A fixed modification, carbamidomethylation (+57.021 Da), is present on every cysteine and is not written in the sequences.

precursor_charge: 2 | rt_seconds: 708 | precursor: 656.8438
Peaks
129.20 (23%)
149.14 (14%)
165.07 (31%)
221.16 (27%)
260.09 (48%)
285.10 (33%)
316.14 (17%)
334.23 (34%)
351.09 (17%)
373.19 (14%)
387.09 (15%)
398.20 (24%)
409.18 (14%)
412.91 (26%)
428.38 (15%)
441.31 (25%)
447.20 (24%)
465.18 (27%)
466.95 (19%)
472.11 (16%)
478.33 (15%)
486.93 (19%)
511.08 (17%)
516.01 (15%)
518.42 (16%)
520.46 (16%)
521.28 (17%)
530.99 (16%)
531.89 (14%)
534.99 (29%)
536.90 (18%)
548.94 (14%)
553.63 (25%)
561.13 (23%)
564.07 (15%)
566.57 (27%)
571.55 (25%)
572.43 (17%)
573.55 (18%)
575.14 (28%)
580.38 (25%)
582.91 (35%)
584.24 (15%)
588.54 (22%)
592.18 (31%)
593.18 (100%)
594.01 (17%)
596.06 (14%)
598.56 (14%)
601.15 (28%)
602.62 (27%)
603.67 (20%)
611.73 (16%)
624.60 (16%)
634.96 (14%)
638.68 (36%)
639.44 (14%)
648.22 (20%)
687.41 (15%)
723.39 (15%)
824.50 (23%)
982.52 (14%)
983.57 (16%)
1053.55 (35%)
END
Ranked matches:
  MQASAHVTRPSK (high, 98%)
Precursor error: +1.0 ppm; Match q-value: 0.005; Protein's organism: Homo sapiens; Order not shown by the fragments: M1-Q2, A3-A5, V7-K12
Annotated peaks:
687.41	y6+
824.50	y7+
412.91	y7++
1053.55	y10+
260.09	b2+
472.11	b5-NH3+
982.52	y9+ or b9+

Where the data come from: The sample comes from Homo sapiens. Conditions of this sample: run type: fraction series; strain: HCCLM3; material: cultured cells; health: hepatocellular carcinoma; medium: DMEM with 10% fetal bovine serum; extract: whole-cell lysate tryptic peptides, high-pH reversed-phase fractionated; fraction: 4. Proteins were digested with trypsin. These are HCD spectra acquired on Q Exactive HF. Low-resolution MS/MS; allow 0.5 m/z on fragment masses.